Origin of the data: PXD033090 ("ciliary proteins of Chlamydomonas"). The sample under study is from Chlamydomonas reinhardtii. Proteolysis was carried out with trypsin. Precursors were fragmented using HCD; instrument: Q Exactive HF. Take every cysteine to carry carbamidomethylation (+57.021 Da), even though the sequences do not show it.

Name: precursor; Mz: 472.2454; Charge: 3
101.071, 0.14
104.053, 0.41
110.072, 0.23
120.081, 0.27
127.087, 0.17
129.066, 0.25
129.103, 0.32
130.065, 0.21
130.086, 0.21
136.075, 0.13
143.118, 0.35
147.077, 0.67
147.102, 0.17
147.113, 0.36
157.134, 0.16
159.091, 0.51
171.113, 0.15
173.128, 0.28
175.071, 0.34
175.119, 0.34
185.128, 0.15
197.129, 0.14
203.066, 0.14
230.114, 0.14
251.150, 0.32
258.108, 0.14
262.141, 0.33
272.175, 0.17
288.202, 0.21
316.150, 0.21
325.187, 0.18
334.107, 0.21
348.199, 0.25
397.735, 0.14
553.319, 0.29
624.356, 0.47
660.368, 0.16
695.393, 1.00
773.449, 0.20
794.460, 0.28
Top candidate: SSLSDMVAAGHALR
Posterior probability: 90%
Error: +7.7 ppm
Explained intensity: 59%
Bond coverage: 7 of 13
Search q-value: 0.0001
Protein match: Cilia- and flagella-associated protein 263 (CHLRE_17g717150v5, A0A2K3CQ22)
Location: 268-281
Observed mass: 1413.714 Da
Order taken from the database: L3-M6, G10-A12
Assignments:
101.071, 0.14 [int(AG-28)]
104.053, 0.41 [imm. M]
110.072, 0.23 [imm. H]
120.081, 0.27 [n/a]
127.087, 0.17 [n/a]
129.066, 0.25 [int(AG)]
129.103, 0.32 [n/a]
130.065, 0.21 [n/a]
130.086, 0.21 [n/a]
136.075, 0.13 [n/a]
143.118, 0.35 [int(VA-28)]
147.077, 0.67 [a2]
147.102, 0.17 [n/a]
147.113, 0.36 [n/a]
157.134, 0.16 [int(AL-28)]
159.091, 0.51 [n/a]
171.113, 0.15 [int(VA)]
173.128, 0.28 [n/a]
175.071, 0.34 [b2]
175.119, 0.34 [y1]
185.128, 0.15 [int(AL)]
197.129, 0.14 [n/a]
203.066, 0.14 [int(SD)]
230.114, 0.14 [n/a]
251.150, 0.32 [n/a]
258.108, 0.14 [n/a]
262.141, 0.33 [n/a]
272.175, 0.17 [n/a]
288.202, 0.21 [y2]
316.150, 0.21 [int(LSD)]
325.187, 0.18 [n/a]
334.107, 0.21 [int(SDM)]
348.199, 0.25 [y7^2]
397.735, 0.14 [y8^2]
553.319, 0.29 [y5]
624.356, 0.47 [y6]
660.368, 0.16 [n/a]
695.393, 1.00 [y7]
773.449, 0.20 [n/a]
794.460, 0.28 [y8]